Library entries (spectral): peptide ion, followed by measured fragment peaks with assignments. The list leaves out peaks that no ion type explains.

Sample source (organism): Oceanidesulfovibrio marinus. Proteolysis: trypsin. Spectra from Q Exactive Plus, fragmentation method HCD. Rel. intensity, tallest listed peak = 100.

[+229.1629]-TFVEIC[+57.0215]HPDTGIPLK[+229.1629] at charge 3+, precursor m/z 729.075
* 110.071 (7) <H immonium>
* 133.043 (1) <C(cam) immonium>
* 230.170 (4) <whole tag>
* 371.155 (2) <internal PDTG>
* 376.275 (3) <y1>
* 558.789 (1) <b7^2>
* 586.412 (14) <y3>
* 664.829 (2) <b9^2>
* 674.860 (20) <y10-18^2>
* 675.361 (100) <y10-17^2>
* 706.399 (2) <b4>
* 734.859 (1) <b11-18^2>
* 743.864 (2) <b11^2>
* 800.402 (1) <b12^2>
* 819.481 (2) <b5>
* 857.565 (1) <y6>
* 979.511 (4) <b6>
* 1069.645 (3) <y8>
* 1116.568 (1) <b7>
Est. probability: 0.98

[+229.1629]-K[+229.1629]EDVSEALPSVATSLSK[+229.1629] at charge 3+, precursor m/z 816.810
* 230.170 (16) <whole tag>
* 376.275 (18) <y1>
* 416.251 (17) <b3^2>
* 463.307 (35) <y2>
* 559.832 (17) <y9^2>
* 573.823 (25) <b6^2>
* 576.390 (16) <y3>
* 609.342 (96) <b7^2>
* 651.888 (11) <y11^2>
* 663.422 (25) <y4>
* 665.884 (100) <b8^2>
* 748.921 (8) <b10-18^2>
* 757.925 (14) <b10^2>
* 764.469 (27) <y5>
* 835.509 (26) <y6>
* 1118.661 (46) <y9>
* 1217.673 (13) <b7>
* 1330.764 (23) <b8>
Est. probability: 0.99

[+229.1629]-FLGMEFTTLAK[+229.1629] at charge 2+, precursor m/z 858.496
* 104.053 (5) <M immonium>
* 120.081 (6) <F immonium>
* 230.170 (100) <whole tag>
* 349.243 (14) <a1>
* 376.275 (51) <y1>
* 377.238 (51) <b1>
* 447.312 (29) <y2>
* 462.327 (7) <a2>
* 490.322 (33) <b2>
* 547.343 (17) <b3>
* 560.396 (14) <y3>
* 650.389 (5) <a4>
* 661.443 (12) <y4>
* 678.383 (14) <b4>
* 762.492 (16) <y5>
* 779.432 (5) <a5>
* 807.426 (23) <b5>
* 849.489 (12) <prec-18^2>
* 909.559 (16) <y6>
* 954.494 (9) <b6>
* 1038.605 (11) <y7>
* 1055.544 (7) <b7>
* 1156.593 (6) <b8>
* 1169.642 (5) <y8>
* 1226.664 (20) <y9>
* 1251.663 (5) <b9-18>
* 1269.677 (5) <b9>
* 1339.748 (14) <y10>
Est. probability: 0.99

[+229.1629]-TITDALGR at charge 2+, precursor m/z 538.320
* 112.087 (10) <R-17 immonium>
* 158.092 (23) <y1-17>
* 175.119 (52) <y1>
* 215.114 (20) <y2-17>
* 230.170 (39) <whole tag>
* 232.140 (6) <y2>
* 303.223 (6) <a1>
* 328.197 (6) <y3-17>
* 331.217 (18) <b1>
* 416.262 (100) <y4>
* 444.301 (9) <b2>
* 529.315 (15) <prec-18^2>
* 632.336 (6) <y6>
* 660.376 (67) <b4>
* 731.414 (27) <b5>
* 745.421 (8) <y7>
* 844.500 (13) <b6>
* 901.512 (6) <b7>
Est. probability: 0.99

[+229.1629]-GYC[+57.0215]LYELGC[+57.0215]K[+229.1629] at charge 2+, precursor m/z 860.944
* 230.170 (100) <whole tag>
* 259.197 (4) <a1>
* 287.192 (18) <b1>
* 376.275 (35) <y1>
* 422.261 (15) <a2>
* 450.254 (22) <b2>
* 519.278 (4) <y2-17>
* 536.306 (19) <y2>
* 582.290 (10) <a3>
* 593.328 (55) <y3>
* 610.284 (36) <b3>
* 695.375 (9) <a4>
* 706.411 (42) <y4>
* 723.370 (26) <b4>
* 817.449 (5) <y5-18>
* 835.455 (25) <y5>
* 851.941 (10) <prec-18^2>
* 858.437 (6) <a5>
* 886.431 (25) <b5>
* 987.483 (5) <a6>
* 998.519 (27) <y6>
* 1015.476 (47) <b6>
* 1100.560 (4) <a7>
* 1111.600 (11) <y7>
* 1128.561 (18) <b7>
* 1185.574 (8) <b8>
* 1271.631 (12) <y8>
* 1345.606 (5) <b9>
* 1434.695 (4) <y9>
Est. probability: 0.99

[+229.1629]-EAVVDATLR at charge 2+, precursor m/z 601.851
* 112.087 (10) <R-17 immonium>
* 158.092 (14) <y1-17>
* 175.119 (100) <y1>
* 230.170 (80) <whole tag>
* 271.176 (14) <y2-17>
* 288.202 (6) <y2>
* 331.217 (13) <a1>
* 359.212 (41) <b1>
* 430.249 (16) <b2>
* 460.287 (99) <y4>
* 529.317 (23) <b3>
* 575.312 (6) <y5>
* 592.846 (32) <prec-18^2>
* 628.385 (11) <b4>
* 674.380 (7) <y6>
* 743.413 (72) <b5>
* 773.452 (5) <y7>
* 814.451 (14) <b6>
* 844.488 (17) <y8>
* 897.485 (9) <b7-18>
* 915.498 (17) <b7>
* 1028.573 (5) <b8>
Est. probability: 0.99